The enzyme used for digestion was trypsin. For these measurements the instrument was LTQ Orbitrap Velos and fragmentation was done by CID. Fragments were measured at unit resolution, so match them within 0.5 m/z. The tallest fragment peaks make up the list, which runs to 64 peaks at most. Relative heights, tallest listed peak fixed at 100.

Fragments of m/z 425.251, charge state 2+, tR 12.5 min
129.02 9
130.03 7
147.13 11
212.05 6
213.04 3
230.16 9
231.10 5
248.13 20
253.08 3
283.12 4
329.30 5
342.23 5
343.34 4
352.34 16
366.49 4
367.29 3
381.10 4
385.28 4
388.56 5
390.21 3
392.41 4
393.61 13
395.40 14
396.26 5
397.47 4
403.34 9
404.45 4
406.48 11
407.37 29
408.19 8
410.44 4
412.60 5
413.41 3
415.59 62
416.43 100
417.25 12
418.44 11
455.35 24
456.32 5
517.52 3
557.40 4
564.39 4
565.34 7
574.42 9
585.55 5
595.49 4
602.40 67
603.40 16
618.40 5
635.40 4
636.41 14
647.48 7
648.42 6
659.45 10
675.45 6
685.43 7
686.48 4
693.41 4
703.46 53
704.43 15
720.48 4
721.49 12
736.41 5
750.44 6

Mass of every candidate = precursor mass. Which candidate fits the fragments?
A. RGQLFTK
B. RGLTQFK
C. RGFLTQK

Best fit: A
How many b and y ions match? 10 for A, 5 for B and 5 for C.

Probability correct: 99%
Peak identities:
- a1 or y1-H2O, 129.02
- y1, 147.13
- y2-H2O, 230.16
- y2, 248.13
- b3, 342.23
- b6²⁺, 352.34
- y3, 395.40
- y3 M+1, 396.26
- parent-H2O²⁺, 416.43
- b4, 455.35
- b4 M+1, 456.32
- a5, 574.42
- b5, 602.40
- b5 M+1, 603.40
- y5-H2O, 618.40
- y5, 636.41
- b6-H2O, 685.43
- y6, 693.41
- b6, 703.46
- b6 M+1, 704.43